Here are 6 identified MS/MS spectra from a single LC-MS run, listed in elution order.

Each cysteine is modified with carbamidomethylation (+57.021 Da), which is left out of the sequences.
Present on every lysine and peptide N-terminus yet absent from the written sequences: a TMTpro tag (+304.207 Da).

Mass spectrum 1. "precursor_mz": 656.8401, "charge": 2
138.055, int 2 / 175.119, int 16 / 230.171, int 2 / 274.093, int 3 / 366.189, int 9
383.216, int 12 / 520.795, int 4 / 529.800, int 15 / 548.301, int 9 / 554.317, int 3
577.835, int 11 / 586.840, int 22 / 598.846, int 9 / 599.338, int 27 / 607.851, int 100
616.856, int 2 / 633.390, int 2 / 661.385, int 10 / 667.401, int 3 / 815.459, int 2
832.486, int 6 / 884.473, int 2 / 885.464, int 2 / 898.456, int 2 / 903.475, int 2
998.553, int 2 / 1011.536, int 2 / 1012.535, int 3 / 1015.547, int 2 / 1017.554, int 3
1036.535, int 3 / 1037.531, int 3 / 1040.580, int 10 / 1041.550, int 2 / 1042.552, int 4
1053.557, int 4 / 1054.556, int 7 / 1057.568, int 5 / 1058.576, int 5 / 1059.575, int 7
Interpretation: GGELPGS[Phospho]RR
Est. probability: 0.99
Peak identities:
p-H3PO4(2+) 607.85
y1 175.12
b4 661.39
b8-H3PO4 1040.58
b3 548.30
b8-H3PO4(2+) 520.80
y6-H3PO4 667.40
y5-H3PO4 554.32
a4 633.39
b7-H3PO4 884.47
b6 815.46

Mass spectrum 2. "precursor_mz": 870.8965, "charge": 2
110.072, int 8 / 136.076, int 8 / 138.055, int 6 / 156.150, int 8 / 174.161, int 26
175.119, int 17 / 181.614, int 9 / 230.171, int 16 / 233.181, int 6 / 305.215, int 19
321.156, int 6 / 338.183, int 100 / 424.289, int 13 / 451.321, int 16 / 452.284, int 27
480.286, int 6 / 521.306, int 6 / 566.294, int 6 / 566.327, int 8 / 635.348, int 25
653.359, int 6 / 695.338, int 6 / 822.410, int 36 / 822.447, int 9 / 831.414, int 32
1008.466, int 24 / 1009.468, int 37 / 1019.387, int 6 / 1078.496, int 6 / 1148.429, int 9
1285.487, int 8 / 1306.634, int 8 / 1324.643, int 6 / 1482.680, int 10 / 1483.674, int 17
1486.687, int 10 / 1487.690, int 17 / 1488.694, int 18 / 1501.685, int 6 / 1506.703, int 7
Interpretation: FNS[Phospho]PSEELDYR
Est. probability: 0.95
Peak identities:
y2 338.18
b1 452.28
b3-H3PO4 635.35
y8 1008.47
whole tag 305.22
y1 175.12
a1 424.29
imm(Y) 136.08
b2 566.33
y2-NH3 321.16
y4 566.29
y5 695.34

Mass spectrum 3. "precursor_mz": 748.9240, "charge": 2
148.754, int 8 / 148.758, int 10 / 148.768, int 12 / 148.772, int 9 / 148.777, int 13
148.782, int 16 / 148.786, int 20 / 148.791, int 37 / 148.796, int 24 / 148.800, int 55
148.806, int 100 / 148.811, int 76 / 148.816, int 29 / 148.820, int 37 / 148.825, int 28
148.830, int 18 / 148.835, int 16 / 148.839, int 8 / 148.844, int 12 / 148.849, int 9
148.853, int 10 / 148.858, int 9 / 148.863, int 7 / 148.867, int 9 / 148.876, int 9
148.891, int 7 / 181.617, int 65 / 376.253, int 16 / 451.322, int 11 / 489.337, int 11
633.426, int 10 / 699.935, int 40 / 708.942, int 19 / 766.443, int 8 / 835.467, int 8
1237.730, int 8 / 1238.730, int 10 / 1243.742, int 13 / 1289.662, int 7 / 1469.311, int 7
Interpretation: ALYNS[Phospho]IK
Est. probability: 0.90
Peak identities:
p-H3PO4(2+) 699.94
b1 376.25
y1 451.32
b2 489.34
y3-H3PO4 633.43
b4 766.44
b5-H3PO4 835.47

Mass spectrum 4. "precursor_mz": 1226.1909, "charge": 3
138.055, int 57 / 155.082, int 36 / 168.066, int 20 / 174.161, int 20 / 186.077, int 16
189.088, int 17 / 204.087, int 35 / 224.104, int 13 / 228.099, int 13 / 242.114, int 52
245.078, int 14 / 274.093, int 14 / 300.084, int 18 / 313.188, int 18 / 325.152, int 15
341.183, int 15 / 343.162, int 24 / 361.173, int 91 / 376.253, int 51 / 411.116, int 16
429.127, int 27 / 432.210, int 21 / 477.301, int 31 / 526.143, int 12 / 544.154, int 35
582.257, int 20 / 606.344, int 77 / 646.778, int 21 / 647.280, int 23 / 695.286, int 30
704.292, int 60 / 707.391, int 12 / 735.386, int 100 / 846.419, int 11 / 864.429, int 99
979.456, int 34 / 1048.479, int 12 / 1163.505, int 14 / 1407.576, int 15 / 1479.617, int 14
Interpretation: ATEEEDS[Phospho]DEDAVLAPSGVTGAGTGDEGDGQAPGST
Est. probability: 0.90
Peak identities:
b4 735.39
b5 864.43
y4 361.17
b3 606.34
internal PSG 242.11
b1 376.25
internal PG 155.08
b6 979.46
b2 477.30
y4-H2O 343.16
y5 432.21
y2-H2O 189.09
b10-H3PO4 1407.58
internal PSGV 341.18
b8-H3PO4 1163.51
internal ED 245.08
internal PSG-H2O 224.10
b7-H3PO4 1048.48
a4 707.39
b5-H2O 846.42

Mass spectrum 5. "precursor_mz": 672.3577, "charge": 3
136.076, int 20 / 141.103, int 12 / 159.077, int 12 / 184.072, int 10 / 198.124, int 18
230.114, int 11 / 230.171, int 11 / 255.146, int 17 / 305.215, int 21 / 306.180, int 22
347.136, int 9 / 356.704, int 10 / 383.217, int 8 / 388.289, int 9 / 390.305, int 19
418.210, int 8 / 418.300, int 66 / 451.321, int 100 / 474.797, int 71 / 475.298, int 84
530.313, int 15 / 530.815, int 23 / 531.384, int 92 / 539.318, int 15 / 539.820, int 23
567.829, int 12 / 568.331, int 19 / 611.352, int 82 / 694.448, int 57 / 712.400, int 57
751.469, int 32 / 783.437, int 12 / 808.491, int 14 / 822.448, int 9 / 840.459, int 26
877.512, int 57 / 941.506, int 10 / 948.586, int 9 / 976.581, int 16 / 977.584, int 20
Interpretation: IIYGGS[Phospho]VTGATCK
Est. probability: 0.99
Peak identities:
y1 451.32
b2 531.38
y2 611.35
b1 418.30
b6-H3PO4 877.51
b3 694.45
y3 712.40
b4 751.47
y5 840.46
y2(2+) 306.18
whole tag 305.22
imm(Y) 136.08
a1 390.31
b7-H3PO4 976.58
b5 808.49
internal TG 159.08
y4 783.44
internal TGA 230.11
y6 941.51
y3(2+) 356.70
y5-H2O 822.45
y4-H2O(2+) 383.22

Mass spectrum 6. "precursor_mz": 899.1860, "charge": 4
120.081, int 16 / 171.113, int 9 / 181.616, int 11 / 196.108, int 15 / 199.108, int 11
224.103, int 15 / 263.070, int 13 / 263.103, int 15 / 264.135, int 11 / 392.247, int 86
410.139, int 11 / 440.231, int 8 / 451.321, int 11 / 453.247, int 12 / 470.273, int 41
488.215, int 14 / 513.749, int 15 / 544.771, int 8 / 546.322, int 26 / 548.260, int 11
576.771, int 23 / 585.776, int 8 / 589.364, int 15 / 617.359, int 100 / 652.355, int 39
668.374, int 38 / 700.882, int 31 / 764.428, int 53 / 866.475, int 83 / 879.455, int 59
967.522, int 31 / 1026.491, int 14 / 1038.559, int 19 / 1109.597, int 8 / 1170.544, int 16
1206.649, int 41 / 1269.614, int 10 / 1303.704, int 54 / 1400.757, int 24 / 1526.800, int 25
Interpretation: SPGAFDM[Oxidation]SGVGGSLAESVGS[Phospho]PPPAATPTPTPPTR
Est. probability: 0.85
Other candidates: SPGAFDM[Oxidation]SGVGGS[Phospho]LAESVGSPPPAATPTPTPPTR [0.10]; SPGAFDM[Oxidation]SGVGGSLAES[Phospho]VGSPPPAATPTPTPPTR [0.05]
The peaks do not settle the modification site.
Peak identities (first sequence):
b4 617.36
b1 392.25
y8 866.48
b6 879.46
y13 1303.70
b5 764.43
y12 1206.65
y4 470.27
y13(2+) 652.36
y6 668.37
y14(2+) 700.88
y9 967.52
b3 546.32
y16-H3PO4 1526.80
y14 1400.76
y10 1038.56
b9 1170.54
imm(F) 120.08
a4 589.36
internal FD 263.10
internal PGAFD 488.22
b7 1026.49
internal DM[Oxidation] 263.07
y4-NH3 453.25
internal FDM[Oxidation] 410.14
internal TP 199.11
b10 1269.61
internal TP-CO 171.11
y11 1109.60

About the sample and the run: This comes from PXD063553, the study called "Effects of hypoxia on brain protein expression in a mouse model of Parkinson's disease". Source species: Mus musculus. The study tests whether chronic continuous hypoxia (11% oxygen) prevents neurodegeneration in a mouse Parkinson's disease model made by intrastriatal injection of alpha-synuclein preformed fibrils, with alpha-synuclein monomer as the control. Substantia nigra proteomes and phosphoproteomes from four groups (monomer or fibril injection, each under normoxia or hypoxia) were quantified by TMTpro multiplexing. Sample conditions: strain: C57BL/6J; material: substantia nigra; extract: phosphopeptide enrichment (Fe-NTA); method: TMTpro multiplex, Orbitrap LC-MS/MS; mixed conditions: alpha-synuclein monomer or preformed fibril injection, normoxia (21% oxygen) or hypoxia (11% oxygen). Digestion: trypsin. The experiment used HCD for fragmentation.